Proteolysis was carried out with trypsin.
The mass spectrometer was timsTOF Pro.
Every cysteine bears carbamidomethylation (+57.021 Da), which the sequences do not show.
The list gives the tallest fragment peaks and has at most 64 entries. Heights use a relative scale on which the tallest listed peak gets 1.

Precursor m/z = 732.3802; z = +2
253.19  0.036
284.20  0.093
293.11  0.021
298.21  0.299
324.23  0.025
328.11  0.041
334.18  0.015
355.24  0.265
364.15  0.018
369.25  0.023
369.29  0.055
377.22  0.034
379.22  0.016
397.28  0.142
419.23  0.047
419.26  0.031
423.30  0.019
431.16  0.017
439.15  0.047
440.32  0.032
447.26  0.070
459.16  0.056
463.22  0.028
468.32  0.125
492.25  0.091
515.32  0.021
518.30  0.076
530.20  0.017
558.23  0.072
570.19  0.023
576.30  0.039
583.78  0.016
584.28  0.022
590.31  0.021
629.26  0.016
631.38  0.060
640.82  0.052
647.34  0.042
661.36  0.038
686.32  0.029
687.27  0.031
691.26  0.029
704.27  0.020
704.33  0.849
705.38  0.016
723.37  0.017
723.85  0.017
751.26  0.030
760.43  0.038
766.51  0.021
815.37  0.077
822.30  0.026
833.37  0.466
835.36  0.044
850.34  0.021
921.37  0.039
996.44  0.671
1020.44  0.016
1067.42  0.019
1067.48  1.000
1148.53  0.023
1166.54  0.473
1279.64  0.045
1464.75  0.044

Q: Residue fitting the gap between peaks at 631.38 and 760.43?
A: The gap amounts to 129.05; the matching residue is glutamate (E) at residue mass 129.04.

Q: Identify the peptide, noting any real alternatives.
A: IAIVAYEPDDMVK
Confidence: 0.99

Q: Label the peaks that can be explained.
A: y3 (377.22); y4 (492.25); y6 (704.33); y7 (833.37); y8 (996.44); y9 (1067.48); y10 (1166.54); y10^2 (583.78); y11 (1279.64); b3 (298.21); b4 (397.28); b5 (468.32); b6 (631.38); b7 (760.43); y6-H2O (686.32); y7-H2O (815.37); y10-H2O (1148.53); a4 (369.29); prec-H2O^2 (723.37); AIV internal (284.20); YE internal (293.11); PDD internal (328.11); VAY internal (334.18); AIVA internal (355.24); AYE internal (364.15); IVAY internal (447.26); PDDM internal (459.16); VAYE internal (463.22); PDDMV internal (558.23); y10^2+i (584.28)

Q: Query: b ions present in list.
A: b3, b4, b5, b6 and b7.